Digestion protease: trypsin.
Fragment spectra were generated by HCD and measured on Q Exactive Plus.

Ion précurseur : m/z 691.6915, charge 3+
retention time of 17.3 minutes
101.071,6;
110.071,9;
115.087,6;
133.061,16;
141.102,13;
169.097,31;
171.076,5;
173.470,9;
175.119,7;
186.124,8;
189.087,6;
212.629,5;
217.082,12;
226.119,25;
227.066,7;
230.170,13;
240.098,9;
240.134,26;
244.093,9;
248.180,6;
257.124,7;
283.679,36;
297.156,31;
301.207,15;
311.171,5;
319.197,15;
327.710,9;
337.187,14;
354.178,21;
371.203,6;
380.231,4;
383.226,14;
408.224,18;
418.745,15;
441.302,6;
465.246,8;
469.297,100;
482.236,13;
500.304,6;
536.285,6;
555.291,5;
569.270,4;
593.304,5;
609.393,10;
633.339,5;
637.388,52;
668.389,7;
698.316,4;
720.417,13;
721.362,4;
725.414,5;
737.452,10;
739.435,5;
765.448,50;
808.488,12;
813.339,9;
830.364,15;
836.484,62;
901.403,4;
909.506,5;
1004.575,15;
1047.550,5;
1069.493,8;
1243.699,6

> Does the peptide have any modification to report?
Yes: a TMT 6/10/11-plex tag on the N-terminus.

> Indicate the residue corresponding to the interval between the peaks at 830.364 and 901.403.
The gap amounts to 71.039; the matching residue is alanine (A) at residue mass 71.037.

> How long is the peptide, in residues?
19 residues in total.

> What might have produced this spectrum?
{"(tmt)-APAPAQAPAPAAPQQQSEN": "99%"}

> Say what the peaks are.
133.061 is y1 +N, 830.364 is y7, 901.403 is y8 +A, 1069.493 is y10 +PA, 301.207 is b1 +(tmt)-A, 469.297 is b3 +PA, 637.388 is b5 +PA, 765.448 is b6 +Q, 836.484 is b7 +A, 1004.575 is b9 +PA, 1243.699 is b12 +PAA, 244.093 is y2-18, 813.339 is y7-17, 441.302 is a3, 609.393 is a5, 737.452 is a6, 808.488 is a7, 141.102 is PA-28 internal, 169.097 is PA internal, 189.087 is SE-28 internal, 217.082 is SE internal, 226.119 is PQ internal, 240.134 is APA internal, 257.124 is QQ internal, 297.156 is PAQ internal, 311.171 is APAA internal, 337.187 is PAPA internal, 354.178 is PQQ internal, 408.224 is PAPAA internal, 465.246 is PAPAQ internal, 482.236 is PQQQ internal, 536.285 is PAPAQA internal, 569.270 is PQQQS internal, 593.304 is PAAPQQ internal, 698.316 is PQQQSE internal, 101.071 is imm. Q, 230.170 is whole tag

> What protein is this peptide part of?
Uncharacterized protein (CTHT_0025970, G0S697, Chaetomium thermophilum), residues 344 to 362.